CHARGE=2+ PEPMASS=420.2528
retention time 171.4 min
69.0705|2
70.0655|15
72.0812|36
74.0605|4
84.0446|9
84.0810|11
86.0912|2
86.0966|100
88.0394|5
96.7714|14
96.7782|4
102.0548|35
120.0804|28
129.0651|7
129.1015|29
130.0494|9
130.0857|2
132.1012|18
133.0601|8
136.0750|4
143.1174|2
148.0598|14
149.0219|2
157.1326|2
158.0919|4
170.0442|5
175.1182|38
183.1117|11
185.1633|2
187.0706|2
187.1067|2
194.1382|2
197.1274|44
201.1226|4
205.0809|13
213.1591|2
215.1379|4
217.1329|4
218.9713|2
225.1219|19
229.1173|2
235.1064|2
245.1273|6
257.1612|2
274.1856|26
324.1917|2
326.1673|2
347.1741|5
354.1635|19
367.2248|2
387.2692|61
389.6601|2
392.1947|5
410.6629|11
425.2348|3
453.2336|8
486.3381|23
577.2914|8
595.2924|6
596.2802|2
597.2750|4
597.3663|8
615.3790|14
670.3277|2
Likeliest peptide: (-17.03)-QIEVLVR
ID confidence: 99%
Molecular formula: C38H66N10O11
Theoretical neutral mass: 838.4913 Da
Mass error: -0.2 ppm
Cleavages seen: 5 of 6
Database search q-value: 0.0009
Precursor neutral mass: 838.491 Da
What each peak is:
m/z 86.0966: imm L/I
m/z 387.2692: y3
m/z 197.1274: a2
m/z 175.1182: y1
m/z 72.0812: imm V
m/z 102.0548: imm E
m/z 274.1856: y2
m/z 486.3381: y4
m/z 354.1635: b3
m/z 225.1219: b2
m/z 615.3790: y5
m/z 84.0446: a1
m/z 597.3663: y5-H2O
m/z 453.2336: b4
m/z 158.0919: y1-NH3
m/z 201.1226: internal EV-CO
m/z 425.2348: a4
m/z 185.1633: internal VL-CO
m/z 326.1673: a3
m/z 229.1173: internal EV
m/z 213.1591: internal VL
m/z 257.1612: y2-NH3

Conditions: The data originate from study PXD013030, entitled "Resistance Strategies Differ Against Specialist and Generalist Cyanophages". The protein sample was treated with trypsin for digestion. Fragment spectra were generated by HCD and measured on Q Exactive.